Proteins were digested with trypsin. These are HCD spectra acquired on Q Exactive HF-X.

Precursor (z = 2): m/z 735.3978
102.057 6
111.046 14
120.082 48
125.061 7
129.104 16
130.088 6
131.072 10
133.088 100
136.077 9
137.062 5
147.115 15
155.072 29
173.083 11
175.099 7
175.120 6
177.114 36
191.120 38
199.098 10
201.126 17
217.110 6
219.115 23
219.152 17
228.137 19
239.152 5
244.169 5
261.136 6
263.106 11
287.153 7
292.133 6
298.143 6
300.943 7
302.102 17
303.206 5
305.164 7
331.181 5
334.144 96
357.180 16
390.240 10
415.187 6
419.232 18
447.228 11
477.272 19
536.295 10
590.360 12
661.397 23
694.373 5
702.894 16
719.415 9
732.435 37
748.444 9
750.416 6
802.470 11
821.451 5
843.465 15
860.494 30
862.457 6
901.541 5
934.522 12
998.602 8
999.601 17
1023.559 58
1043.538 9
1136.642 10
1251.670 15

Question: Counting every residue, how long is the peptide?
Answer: Residue count: 14.

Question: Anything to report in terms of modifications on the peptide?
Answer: No, none.

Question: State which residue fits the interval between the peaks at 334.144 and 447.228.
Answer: A difference of 113.084 is observed; it matches leucine or isoleucine (L/I), residue mass 113.084.

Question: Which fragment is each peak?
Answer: 120.082 = imm. F, 129.104 = y1-H2O, 130.088 = y1-NH3, 136.077 = imm. Y, 147.115 = y1, 191.120 = a2, 201.126 = internal LS, 219.115 = b2, 263.106 = internal FD, 292.133 = internal YQ, 303.206 = y3, 334.144 = b3, 390.240 = y4, 419.232 = a4, 447.228 = b4, 477.272 = y5, 590.360 = y6, 661.397 = y7, 732.435 = y8, 843.465 = y9-NH3, 860.494 = y9, 1023.559 = y10, 1136.642 = y11, 1251.670 = y12

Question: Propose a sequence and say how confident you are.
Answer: AFDIYQAALSSGVK (confident, 99%)

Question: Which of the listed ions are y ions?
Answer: y1, y3, y4, y5, y6, y7, y8, y9, y10, y11 and y12.

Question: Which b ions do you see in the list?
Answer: b2, b3 and b4.

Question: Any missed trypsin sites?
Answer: Zero.

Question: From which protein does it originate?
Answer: Glucosamine-6-phosphate deaminase (nagB, A0AB35FYL1, Leuconostoc gelidum), residues 16 to 29.